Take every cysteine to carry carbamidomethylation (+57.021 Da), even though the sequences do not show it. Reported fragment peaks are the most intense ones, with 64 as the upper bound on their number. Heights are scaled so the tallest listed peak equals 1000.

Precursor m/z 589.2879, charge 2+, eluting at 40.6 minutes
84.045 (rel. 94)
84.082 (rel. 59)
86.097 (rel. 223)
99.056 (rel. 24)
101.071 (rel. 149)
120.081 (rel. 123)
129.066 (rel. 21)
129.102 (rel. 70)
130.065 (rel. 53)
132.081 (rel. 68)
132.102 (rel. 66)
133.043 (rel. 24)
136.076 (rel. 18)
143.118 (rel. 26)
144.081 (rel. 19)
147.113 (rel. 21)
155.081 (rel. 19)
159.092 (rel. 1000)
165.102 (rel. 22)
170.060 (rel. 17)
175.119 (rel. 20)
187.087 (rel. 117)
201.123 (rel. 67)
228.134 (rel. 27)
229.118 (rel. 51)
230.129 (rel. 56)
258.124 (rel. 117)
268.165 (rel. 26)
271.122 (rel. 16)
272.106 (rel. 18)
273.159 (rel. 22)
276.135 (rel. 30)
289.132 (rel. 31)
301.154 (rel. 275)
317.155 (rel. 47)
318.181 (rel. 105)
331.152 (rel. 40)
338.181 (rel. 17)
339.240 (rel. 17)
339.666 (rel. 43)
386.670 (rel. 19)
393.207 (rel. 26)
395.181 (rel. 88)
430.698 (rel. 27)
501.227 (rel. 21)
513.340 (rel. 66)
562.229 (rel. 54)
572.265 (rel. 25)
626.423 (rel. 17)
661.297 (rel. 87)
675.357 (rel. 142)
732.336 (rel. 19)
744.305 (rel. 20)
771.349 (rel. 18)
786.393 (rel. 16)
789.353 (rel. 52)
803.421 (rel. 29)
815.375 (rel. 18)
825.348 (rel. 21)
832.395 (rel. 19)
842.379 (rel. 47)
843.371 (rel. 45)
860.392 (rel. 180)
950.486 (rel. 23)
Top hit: CKGTDVQAWI
Confidence: firm, 98%
Alternatives: none close
Modifications: only the fixed ones
Formula: C51H80N14O16S
Precursor error: +1.3 ppm
Bonds covered: 6 of 9
Protein: Lysozyme C (LYZ, P00698)
Position in protein: 133-142
Specificity: one end was not made by the enzyme
Order taken from the database: C1-K2, G3-D5
Annotated peaks: 132.10 = y1, 318.18 = y2, 289.13 = b2, 562.23 = b5, 661.30 = b6, 331.15 = b6++, 789.35 = b7, 395.18 = b7++, 860.39 = b8, 430.70 = b8++, 271.12 = b2-H2O, 272.11 = b2-NH3, 771.35 = b7-H2O, 386.67 = b7-NH3++, 842.38 = b8-H2O, 843.37 = b8-NH3, 133.04 = a1, 832.40 = a8, 228.13 = int. VQ, 230.13 = int. AW-CO, 258.12 = int. AW, 84.05 = immonium Q-NH3, 84.08 = immonium K-NH3, 86.10 = immonium L/I, 101.07 = immonium Q, 159.09 = immonium W

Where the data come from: Sample species: Caulobacter vibrioides. Experimental condition: strain: NA1000 derivative; material: cells; extract: anti-FLAG co-immunoprecipitation after formaldehyde crosslinking. The protease used was trypsin. Which instrument and fragmentation? Q Exactive Plus and HCD.